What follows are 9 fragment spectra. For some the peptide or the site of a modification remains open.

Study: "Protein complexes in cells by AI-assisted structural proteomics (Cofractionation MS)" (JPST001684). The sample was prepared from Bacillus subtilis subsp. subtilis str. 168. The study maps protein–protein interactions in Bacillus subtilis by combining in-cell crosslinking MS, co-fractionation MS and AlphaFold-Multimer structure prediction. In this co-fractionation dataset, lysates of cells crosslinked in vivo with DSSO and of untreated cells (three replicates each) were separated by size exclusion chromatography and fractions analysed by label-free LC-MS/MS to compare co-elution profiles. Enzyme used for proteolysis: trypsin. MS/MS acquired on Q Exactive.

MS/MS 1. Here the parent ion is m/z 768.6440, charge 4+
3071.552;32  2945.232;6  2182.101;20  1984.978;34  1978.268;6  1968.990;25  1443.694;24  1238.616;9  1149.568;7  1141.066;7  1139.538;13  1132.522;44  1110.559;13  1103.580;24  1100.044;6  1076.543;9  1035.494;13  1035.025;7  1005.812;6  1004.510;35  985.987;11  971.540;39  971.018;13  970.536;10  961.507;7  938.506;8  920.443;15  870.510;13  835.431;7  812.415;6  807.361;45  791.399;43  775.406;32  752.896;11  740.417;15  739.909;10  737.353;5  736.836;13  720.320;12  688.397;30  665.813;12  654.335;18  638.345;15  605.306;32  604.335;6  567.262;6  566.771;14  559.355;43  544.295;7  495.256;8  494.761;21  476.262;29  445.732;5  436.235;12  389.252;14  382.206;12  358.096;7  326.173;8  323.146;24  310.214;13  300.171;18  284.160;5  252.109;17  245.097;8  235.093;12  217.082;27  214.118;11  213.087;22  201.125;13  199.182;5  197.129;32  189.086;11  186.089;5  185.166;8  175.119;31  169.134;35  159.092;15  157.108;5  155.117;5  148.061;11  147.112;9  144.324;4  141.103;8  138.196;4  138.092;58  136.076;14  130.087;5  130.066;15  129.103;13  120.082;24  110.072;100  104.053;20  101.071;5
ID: RPM(+15.99)GPVHVNVPLREPLMPDLSDEPFGR - 98%
PTMs: oxidation on M3
Monoisotopic mass: 3070.5481 Da
Precursor error: -0.4 ppm
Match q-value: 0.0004
Ion assignments:
  104.053 imm. M
  110.072 imm. H
  120.082 imm. F
  157.108 y1-18
  175.119 y1
  310.214 int VPL
  326.173 int PDL
  445.732 b8(2+)
  476.262 y4
  566.771 y10(2+)
  605.306 y5
  654.335 b6
  720.320 y6
  737.353 y13(2+)
  791.399 b7
  807.361 y7
  920.443 y8
  961.507 b17-18(2+)
  970.536 b17(2+)
  1004.510 b9
  1035.494 y9
  1076.543 b19(2+)
  1103.580 b10
  1132.522 y10
  1141.066 y20(2+)
  1968.990 y17
  2182.101 y19
  3071.552 p

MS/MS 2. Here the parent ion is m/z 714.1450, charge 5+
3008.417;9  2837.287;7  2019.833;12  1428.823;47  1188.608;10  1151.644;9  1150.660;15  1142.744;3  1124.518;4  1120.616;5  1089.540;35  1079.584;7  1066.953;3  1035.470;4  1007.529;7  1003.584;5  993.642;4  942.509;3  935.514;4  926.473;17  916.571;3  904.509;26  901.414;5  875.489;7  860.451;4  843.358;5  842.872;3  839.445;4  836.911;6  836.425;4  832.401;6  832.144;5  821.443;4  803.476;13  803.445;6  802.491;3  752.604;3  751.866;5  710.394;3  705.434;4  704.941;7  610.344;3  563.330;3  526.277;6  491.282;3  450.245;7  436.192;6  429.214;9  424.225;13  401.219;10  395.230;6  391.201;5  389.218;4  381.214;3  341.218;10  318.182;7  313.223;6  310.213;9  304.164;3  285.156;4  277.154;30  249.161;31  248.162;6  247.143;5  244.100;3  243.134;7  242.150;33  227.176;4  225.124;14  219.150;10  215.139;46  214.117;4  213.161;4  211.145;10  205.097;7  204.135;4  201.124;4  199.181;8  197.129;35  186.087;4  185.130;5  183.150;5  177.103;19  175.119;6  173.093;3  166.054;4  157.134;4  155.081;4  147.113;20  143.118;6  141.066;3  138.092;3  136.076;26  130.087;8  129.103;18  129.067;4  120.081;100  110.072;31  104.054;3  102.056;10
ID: ELGFLAVHGFLHLLGYDHM(+15.99)TKEEEEEMFTK - 80%; or ELGFLAVHGFLHLLGYDHMTKEEEEEM(+15.99)FTK - 10%
Ion assignments under the best match:
  102.056 a1
  104.054 imm. M
  110.072 imm. H
  120.081 imm. F
  129.103 y1-18
  130.087 y1-17
  136.076 imm. Y
  147.113 y1
  215.139 a2
  225.124 b2-18
  243.134 b2
  248.162 y2
  318.182 int LGF
  389.218 int GFLA
  395.230 y3
  429.214 b4-18
  526.277 y4
  842.872 y13(2+)
  875.489 b16-18(2+)
  1066.953 y17(2+)
  2019.833 y16
  2837.287 y23

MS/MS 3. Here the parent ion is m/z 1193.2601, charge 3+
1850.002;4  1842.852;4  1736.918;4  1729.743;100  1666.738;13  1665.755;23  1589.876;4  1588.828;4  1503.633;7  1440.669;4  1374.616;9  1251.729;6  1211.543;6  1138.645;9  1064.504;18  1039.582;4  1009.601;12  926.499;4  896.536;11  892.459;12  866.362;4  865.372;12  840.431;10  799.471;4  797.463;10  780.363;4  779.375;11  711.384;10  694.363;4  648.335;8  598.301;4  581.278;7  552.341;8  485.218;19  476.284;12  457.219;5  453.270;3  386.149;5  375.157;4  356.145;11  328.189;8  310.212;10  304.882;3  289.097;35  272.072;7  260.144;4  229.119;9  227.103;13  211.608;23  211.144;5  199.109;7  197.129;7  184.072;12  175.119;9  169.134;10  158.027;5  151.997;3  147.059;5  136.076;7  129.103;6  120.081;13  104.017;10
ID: C[+71.0371]NPVLLEPIMKVEVVIPEEYM[+15.9949]GDIMGDITSR - 90%
Ion assignments:
  136.076 imm. Y
  147.059 a1
  169.134 int PV-28
  175.119 y1
  197.129 int PV
  199.109 int EP-28
  211.144 int PI
  227.103 int EP
  229.119 int VE
  260.144 int MK
  272.072 b2-17
  289.097 b2
  310.212 int PVL
  328.189 int VEV
  356.145 int PEE
  386.149 b3
  453.270 int LLEP
  476.284 y4
  485.218 b4
  552.341 int PVLLE
  581.278 b5-17
  598.301 b5
  648.335 y6
  694.363 b6-17
  711.384 b6
  779.375 y7
  840.431 b7
  865.372 y15(2+)
  892.459 y8
  1064.504 y10
  1211.543 y11
  1374.616 y12
  1503.633 y13
  1665.755 y15-64
  1729.743 y15
  1842.852 y16

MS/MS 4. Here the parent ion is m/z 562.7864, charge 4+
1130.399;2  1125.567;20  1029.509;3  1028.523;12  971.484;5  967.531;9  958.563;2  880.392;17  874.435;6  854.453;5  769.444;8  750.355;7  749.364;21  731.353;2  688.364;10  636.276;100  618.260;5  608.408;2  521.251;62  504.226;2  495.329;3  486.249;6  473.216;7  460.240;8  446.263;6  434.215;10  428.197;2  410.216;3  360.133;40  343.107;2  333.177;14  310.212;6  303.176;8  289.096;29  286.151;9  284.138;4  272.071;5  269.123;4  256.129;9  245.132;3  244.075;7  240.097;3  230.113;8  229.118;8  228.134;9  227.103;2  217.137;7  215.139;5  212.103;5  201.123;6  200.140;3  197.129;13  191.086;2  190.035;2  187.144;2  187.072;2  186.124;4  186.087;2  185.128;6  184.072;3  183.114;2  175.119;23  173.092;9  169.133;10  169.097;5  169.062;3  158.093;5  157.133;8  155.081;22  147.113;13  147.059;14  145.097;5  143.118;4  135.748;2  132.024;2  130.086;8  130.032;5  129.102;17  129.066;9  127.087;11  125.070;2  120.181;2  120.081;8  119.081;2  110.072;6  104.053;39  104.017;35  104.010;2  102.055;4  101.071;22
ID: C[+71.0371]NALGKPVITATQMLDSMQR - 90%
Ion assignments:
  101.071 imm. Q
  104.053 imm. M
  145.097 int TA-28
  147.059 a1
  155.081 int TA-18
  157.133 int AL-28
  158.093 y1-17
  169.133 int PV-28
  173.092 int TA
  175.119 y1
  185.128 int AL
  186.087 int NA
  186.124 int GK
  187.144 int IT-28
  197.129 int PV
  201.123 int LD-28
  212.103 int TQ-18
  215.139 int IT
  217.137 int ML-28
  229.118 int LD
  230.113 int TQ
  245.132 int ML
  272.071 b2-17
  286.151 y2-17
  289.096 b2
  303.176 y2
  310.212 int PVI
  343.107 b3-17
  360.133 b3
  434.215 y3
  473.216 b4
  504.226 y4-17
  521.251 y4
  618.260 y5-18
  636.276 y5
  731.353 y6-18
  749.364 y6
  854.453 b8
  880.392 y7
  967.531 b9

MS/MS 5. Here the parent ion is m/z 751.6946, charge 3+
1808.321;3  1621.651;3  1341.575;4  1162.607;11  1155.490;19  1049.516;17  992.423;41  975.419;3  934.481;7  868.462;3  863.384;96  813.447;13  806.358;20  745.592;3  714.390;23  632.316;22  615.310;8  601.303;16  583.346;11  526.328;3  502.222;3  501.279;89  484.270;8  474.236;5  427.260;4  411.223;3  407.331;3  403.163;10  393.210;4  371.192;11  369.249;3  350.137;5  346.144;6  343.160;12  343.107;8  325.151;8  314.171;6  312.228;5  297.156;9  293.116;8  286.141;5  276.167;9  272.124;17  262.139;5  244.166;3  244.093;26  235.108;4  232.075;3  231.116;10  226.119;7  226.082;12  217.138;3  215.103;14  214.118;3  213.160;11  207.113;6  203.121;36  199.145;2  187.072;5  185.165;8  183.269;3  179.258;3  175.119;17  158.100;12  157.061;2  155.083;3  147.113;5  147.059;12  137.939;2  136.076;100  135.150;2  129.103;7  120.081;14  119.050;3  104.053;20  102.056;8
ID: MVDGVVLVVDAYEGC[+71.0371]MPQTR - 90%
Ion assignments:
  102.056 imm. E
  104.053 imm. M
  136.076 imm. Y
  175.119 y1
  185.165 int VL-28
  187.072 int DA
  199.145 int VV
  203.121 a2
  207.113 int AY-28
  213.160 int VL
  215.103 int VD
  226.119 int PQ
  231.116 b2
  232.075 int GC[+71.0371]
  235.108 int AY
  272.124 int VDG
  276.167 y2
  286.141 int VDA
  312.228 int VVL
  314.171 int VVD
  346.144 b3
  350.137 int DAY
  369.249 int GVVL
  371.192 int VDGV
  403.163 b4
  501.279 y4
  601.303 b6
  632.316 y5
  714.390 b7
  806.358 y6
  813.447 b8
  863.384 y7
  975.419 y8-17
  992.423 y8
  1155.490 y9
  1341.575 y11

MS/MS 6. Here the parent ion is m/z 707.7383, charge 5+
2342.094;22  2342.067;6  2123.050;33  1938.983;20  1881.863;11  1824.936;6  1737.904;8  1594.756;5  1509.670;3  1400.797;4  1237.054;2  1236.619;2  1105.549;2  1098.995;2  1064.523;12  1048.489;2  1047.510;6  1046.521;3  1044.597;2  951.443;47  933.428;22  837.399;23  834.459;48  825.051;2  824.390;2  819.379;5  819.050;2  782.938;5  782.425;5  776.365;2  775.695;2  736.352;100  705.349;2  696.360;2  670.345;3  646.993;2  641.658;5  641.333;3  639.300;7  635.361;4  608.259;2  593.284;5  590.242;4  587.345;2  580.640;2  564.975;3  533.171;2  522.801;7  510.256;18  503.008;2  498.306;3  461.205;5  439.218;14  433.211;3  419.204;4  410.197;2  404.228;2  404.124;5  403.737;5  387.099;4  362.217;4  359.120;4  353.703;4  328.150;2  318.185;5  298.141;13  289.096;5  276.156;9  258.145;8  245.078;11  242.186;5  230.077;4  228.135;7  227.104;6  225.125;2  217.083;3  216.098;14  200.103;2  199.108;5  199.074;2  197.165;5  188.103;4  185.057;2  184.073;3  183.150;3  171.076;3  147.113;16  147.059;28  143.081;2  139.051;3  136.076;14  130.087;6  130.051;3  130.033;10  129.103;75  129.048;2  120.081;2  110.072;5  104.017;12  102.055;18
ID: KLGGAAHAQPIKLDYC[+71.0371]SNC[+71.0371]NDELNTPEAYEK - 90%
Ion assignments:
  102.055 imm. E
  110.072 imm. H
  129.103 y1-18
  130.087 y1-17
  136.076 imm. Y
  143.081 int AA
  147.113 y1
  188.103 int NT-28
  199.108 int TP
  200.103 int AQ
  216.098 int NT
  217.083 int DE-28
  227.104 int PE
  228.135 int LN
  230.077 int ND
  242.186 b2
  245.078 int DE
  258.145 y2-18
  276.156 y2
  289.096 int NC[+71.0371]
  298.141 int PEA
  318.185 b7(2+)
  328.150 int TPE
  353.703 b8(2+)
  359.120 int NDE
  404.124 int C[+71.0371]ND
  410.197 y7-18(2+)
  419.204 y7(2+)
  439.218 y3
  461.205 int PEAY
  498.306 b6
  510.256 y4
  522.801 b11(2+)
  590.242 int PEAYE
  635.361 b7
  639.300 y5
  646.993 b18(3+)
  736.352 y6
  824.390 b22(3+)
  834.459 b9
  837.399 y7
  933.428 y8-18
  951.443 y8
  1044.597 b11
  1046.521 y9-18
  1047.510 y9-17
  1064.523 y9
  1400.797 b14
  1737.904 b16
  1824.936 b17
  1938.983 b18
  2342.094 b21

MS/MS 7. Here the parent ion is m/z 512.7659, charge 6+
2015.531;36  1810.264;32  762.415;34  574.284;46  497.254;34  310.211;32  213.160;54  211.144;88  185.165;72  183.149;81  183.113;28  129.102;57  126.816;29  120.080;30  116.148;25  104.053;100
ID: VLAGLTLLDTEQGNTGMPIVAEHVDGHQR - 60%
Ion assignments:
  104.053 imm. M
  185.165 a2
  213.160 b2
  310.211 int PIV
  497.254 y4
  574.284 y10(2+)

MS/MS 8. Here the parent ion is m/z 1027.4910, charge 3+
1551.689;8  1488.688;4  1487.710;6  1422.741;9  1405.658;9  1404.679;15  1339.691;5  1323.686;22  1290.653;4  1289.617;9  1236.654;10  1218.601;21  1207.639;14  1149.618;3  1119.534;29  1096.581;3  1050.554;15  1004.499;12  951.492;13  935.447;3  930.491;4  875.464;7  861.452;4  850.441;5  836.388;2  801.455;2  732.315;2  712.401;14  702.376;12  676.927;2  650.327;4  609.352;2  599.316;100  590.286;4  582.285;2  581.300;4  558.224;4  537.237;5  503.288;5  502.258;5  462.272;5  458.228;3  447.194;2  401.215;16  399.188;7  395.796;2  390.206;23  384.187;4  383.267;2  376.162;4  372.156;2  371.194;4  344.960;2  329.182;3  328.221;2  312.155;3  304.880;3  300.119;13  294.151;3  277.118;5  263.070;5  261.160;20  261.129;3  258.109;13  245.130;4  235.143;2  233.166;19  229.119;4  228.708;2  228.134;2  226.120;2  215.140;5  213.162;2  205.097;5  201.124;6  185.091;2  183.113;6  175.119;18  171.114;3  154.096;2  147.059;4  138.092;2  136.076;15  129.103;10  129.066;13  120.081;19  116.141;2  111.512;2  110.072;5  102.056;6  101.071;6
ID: none found

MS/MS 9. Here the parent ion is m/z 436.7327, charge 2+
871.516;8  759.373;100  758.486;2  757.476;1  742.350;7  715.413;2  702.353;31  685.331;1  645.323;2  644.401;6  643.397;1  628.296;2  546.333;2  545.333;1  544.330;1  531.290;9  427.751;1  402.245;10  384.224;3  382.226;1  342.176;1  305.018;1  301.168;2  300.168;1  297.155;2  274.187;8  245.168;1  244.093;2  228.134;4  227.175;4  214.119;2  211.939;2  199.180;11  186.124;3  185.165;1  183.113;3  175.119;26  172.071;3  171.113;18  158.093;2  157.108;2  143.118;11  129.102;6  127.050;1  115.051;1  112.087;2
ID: no peptide assigned